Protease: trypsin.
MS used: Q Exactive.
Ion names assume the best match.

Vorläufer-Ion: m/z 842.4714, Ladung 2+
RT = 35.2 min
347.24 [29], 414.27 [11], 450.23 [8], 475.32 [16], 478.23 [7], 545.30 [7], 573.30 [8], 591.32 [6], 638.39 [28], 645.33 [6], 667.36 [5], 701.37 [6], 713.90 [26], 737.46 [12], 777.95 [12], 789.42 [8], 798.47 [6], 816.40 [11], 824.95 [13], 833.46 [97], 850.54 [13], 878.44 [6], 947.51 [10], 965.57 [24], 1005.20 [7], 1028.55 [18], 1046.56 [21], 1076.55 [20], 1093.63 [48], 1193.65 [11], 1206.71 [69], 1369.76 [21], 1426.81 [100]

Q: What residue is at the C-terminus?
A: Lysine (K)

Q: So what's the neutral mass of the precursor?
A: Using (m/z − 1.00728) × 2, the mass is 1682.928 Da.

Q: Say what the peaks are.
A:
- y4, 475.32
- y5 +Y, 638.39
- y6 +V, 737.46
- y7 +L, 850.54
- y8 +D, 965.57
- y9 +Q, 1093.63
- y10 +L, 1206.71
- y11 +Y, 1369.76
- y12 +G, 1426.81
- y12++, 713.90
- y13++ +K, 777.95
- b4, 478.23
- b5 +L, 591.32
- b9, 1046.56
- b5-H2O, 573.30
- b6-H2O, 701.37
- b7-H2O, 816.40
- b9-H2O, 1028.55
- parent-H2O++, 833.46

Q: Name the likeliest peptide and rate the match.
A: EKGYLQDLVYKLSK, secure